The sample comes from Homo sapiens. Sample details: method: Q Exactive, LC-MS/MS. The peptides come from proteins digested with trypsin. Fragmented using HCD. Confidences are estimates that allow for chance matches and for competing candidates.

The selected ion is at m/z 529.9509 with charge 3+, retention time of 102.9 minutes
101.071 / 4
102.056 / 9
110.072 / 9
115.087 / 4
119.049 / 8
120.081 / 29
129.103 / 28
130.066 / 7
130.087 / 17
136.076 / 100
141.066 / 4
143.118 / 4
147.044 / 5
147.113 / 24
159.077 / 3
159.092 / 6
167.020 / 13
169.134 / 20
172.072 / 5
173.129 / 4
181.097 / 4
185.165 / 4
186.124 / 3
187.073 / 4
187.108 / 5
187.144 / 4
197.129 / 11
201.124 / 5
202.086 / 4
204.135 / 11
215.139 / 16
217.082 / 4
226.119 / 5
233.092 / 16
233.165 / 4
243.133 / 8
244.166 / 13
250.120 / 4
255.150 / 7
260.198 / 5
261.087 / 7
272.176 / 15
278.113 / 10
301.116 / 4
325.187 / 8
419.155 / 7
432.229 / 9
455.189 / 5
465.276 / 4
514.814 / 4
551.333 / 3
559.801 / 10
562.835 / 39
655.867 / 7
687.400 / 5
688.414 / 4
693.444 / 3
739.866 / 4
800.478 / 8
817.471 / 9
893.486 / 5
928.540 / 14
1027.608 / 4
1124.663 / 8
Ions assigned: {"147.113": "y_1", "204.135": "y_2", "432.229": "y_4", "687.400": "y_6", "800.478": "y_7", "928.540": "y_8", "1027.608": "y_9", "1124.663": "y_10", "562.835": "y_10++", "655.867": "y_12++", "278.113": "b_2", "129.103": "y_1-H2O", "130.087": "y_1-NH3", "186.124": "y_2-H2O", "187.108": "y_2-NH3", "261.087": "b_2-NH3", "250.120": "a_2", "159.077": "internal GE-CO", "169.134": "internal PV-CO", "172.072": "internal NG", "187.073": "internal GE", "197.129": "internal PV", "301.116": "internal NGE", "325.187": "internal PVQ", "693.444": "internal PVQIRV", "101.071": "imm Q", "102.056": "imm E", "136.076": "imm Y"}
Sequences that fit:
- YNGEPVQIRVPMGK | 99%
Monoisotopic mass: 1586.8239 Da
Mass error: +4.4 ppm
Intensity explained: 59%
Bonds covered: 9 of 13
Organism: Homo sapiens
Observed mass: 1586.831 Da
Residues whose order the peaks leave open: Y1-N2, G3-E4, R9-V10, P11-M12